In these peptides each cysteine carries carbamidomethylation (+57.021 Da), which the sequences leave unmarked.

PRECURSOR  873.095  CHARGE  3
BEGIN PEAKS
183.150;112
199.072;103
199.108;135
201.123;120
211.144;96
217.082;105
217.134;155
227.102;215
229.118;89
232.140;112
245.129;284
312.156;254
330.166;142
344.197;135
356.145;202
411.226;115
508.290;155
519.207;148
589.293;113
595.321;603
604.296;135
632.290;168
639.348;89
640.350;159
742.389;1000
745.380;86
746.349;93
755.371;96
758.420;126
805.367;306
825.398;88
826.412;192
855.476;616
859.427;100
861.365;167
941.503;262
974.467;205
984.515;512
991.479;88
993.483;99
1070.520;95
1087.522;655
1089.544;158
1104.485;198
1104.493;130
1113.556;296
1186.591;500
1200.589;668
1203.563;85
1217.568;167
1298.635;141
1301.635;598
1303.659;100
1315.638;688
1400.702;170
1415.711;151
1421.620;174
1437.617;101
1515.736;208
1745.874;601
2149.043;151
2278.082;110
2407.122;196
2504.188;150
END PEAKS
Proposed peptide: IPEEYLNDKDVTSEELFSYLGR (prob. 0.99)
Chemical formula: C117H177N27O41 | Explained intensity: 53% | Bond coverage: 18 of 21
Fragment assignments:
y2+: 232.140
y4+: 508.290
y5+: 595.321
y6+: 742.389
y7+: 855.476
y8+: 984.515
y9+: 1113.556
y10+: 1200.589
y11+: 1301.635
y12+: 1400.702
y13+: 1515.736
y17++: 993.483
y18+: 2149.043
y19+: 2278.082
y20+: 2407.122
y21+: 2504.188
b2+: 211.144
b5+: 632.290
b6+: 745.380
b7+: 859.427
b10+: 1217.568
b11-H2O+: 1298.635
a2+: 183.150
a5+: 604.296
internal SE-H2O: 199.072
internal PE-CO: 199.108
internal VT: 201.123
internal SE: 217.082
internal PE: 227.102
internal PEE: 356.145
internal PEEY: 519.207

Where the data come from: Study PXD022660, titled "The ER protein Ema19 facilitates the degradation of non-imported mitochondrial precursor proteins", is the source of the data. Organisms in this study: Chlamydomonas reinhardtii and Saccharomyces cerevisiae. The sample: material: cell lysate; medium: full medium with 2% glucose; extract: GFP-Trap co-immunoprecipitation, on-bead tryptic digest. The proteins underwent trypsin digestion. The spectra were recorded on Q Exactive HF. Multiply charged fragments may be listed at their singly charged m/z, since the data were charge-deconvoluted.